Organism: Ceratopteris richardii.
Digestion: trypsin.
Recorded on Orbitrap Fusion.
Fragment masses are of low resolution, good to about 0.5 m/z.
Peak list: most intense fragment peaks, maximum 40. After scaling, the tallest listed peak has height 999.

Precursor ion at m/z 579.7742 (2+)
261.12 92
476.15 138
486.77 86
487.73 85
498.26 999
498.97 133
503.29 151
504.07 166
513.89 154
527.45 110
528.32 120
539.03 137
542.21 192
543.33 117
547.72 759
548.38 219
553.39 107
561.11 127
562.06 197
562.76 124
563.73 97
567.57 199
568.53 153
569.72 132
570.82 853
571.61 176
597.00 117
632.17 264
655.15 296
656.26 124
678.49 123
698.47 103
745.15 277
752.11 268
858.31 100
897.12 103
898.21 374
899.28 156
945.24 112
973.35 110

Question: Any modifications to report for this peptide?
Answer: Reportable modification: yes; oxidation on M6.

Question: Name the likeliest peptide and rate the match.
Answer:
#1 YPGWLM(+15.99)GYR 99%

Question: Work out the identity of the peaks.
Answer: b2 at 261.12 | y8(2+) at 498.26 | b4 at 504.07 | y4 at 542.21 | prec-H2O(2+) at 570.82 | y5 at 655.15 | y5 13C at 656.26 | y7 at 898.21 | y7 13C at 899.28

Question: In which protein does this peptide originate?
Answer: Phospholipase A1 (KP509_02G036600, A0A8T2V7W8), residues 457 to 465.